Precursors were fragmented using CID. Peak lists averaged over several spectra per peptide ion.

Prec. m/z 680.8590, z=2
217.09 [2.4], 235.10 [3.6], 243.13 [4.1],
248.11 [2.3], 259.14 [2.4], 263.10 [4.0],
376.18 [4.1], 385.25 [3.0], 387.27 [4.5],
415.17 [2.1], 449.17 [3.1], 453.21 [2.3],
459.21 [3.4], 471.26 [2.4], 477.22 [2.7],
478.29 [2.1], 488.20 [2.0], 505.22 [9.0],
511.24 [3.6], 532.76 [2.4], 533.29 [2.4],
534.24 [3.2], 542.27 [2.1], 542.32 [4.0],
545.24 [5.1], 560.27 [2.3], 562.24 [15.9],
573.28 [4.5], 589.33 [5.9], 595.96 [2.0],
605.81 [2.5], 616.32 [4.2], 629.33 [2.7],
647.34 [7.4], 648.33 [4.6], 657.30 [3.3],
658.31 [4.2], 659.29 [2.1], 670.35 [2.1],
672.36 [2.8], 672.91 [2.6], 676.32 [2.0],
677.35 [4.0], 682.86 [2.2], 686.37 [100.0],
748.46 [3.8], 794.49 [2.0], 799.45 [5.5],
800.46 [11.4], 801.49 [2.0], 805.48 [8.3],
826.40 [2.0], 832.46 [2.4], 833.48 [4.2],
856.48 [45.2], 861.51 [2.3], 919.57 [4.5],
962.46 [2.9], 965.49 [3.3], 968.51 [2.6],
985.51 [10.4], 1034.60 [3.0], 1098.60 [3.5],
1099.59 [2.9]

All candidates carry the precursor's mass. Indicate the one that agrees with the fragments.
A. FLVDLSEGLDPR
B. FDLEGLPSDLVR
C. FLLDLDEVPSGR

(B)

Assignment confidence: almost certain, 99%
Interpreted peaks: 686.37 y6 | 856.48 y8 | 562.24 b5 | 985.51 y9 | 505.22 b4 | 589.33 y5 | 799.45 y7 | 387.27 y3 | 243.13 internal LE | 376.18 b3 | 263.10 b2 | 235.10 a2 | 1098.60 y10 | 534.24 a5 | 1099.59 y10 13C | 415.17 internal DLEG